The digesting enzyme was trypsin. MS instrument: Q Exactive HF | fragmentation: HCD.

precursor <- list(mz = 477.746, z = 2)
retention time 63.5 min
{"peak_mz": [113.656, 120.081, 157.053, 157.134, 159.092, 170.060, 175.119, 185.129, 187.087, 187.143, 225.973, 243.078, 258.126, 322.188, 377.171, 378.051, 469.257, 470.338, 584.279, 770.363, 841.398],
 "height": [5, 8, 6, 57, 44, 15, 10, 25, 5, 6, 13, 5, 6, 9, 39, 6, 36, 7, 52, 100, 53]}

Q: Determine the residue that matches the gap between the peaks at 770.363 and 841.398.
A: Observed 71.035, residue mass 71.037, matched to alanine (A).

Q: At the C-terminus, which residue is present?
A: Arginine, symbol R.

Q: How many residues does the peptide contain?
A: The peptide is 7 residues long.

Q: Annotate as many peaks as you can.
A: 175.119 is y1 | 322.188 is y2 | 469.257 is y3 | 584.279 is y4 | 770.363 is y5 | 841.398 is y6 | 185.129 is b2 | 377.171 is y5-NH3++ | 157.134 is a2 | 258.126 is internal-AW | 120.081 is imm(F) | 159.092 is imm(W)

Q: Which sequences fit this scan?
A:
1. LAWDFFR, probability 99%